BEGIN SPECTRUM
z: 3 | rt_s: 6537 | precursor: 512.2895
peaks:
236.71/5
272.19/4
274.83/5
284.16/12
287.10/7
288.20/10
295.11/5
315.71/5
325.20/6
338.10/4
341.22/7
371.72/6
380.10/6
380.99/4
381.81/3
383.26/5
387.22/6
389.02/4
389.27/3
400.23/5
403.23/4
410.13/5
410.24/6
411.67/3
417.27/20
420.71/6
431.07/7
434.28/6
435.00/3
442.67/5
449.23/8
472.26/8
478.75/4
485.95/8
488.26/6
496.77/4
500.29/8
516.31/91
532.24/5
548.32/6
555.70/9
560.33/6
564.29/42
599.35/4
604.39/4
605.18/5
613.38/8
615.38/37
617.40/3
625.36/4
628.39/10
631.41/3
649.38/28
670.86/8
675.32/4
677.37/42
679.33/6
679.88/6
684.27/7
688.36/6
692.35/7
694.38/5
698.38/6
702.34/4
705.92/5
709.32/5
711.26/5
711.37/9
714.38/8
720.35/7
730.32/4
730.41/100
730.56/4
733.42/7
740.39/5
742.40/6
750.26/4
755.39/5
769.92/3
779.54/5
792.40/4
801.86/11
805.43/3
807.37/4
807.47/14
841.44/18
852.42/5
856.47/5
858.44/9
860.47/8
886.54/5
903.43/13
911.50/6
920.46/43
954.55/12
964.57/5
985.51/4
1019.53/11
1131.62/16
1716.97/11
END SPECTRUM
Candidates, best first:
#1 IRFM[+15.9949]LQDVLDLR - very likely
#2 IRFM[+15.9949]LQDVIDLR - long shot
Modifications: oxidation on M4 | Elemental formula: C68H115N19O19S | Monoisotopic mass: 1533.8337 Da | Bonds covered: 8 of 11
Labelled peaks for the leading candidate: 288.20 [y2] | 403.23 [y3] | 516.31 [y4] | 615.38 [y5] | 730.41 [y6] | 711.37 [y11^2+] | 564.29 [b4] | 677.37 [b5] | 805.43 [b6] | 920.46 [b7] | 1019.53 [b8] | 841.44 [y7-NH3] | 400.23 [b3-NH3] | 500.29 [b4-CH4SO] | 613.38 [b5-CH4SO] | 856.47 [b7-CH4SO] | 903.43 [b7-NH3] | 389.27 [a3] | 649.38 [a5] | 295.11 [internal-FM[+15.9949]]

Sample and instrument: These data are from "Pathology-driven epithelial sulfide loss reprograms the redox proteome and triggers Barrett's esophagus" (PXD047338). Biological source: Homo sapiens. Digestion: trypsin. Note that the instrument was timsTOF Pro 2.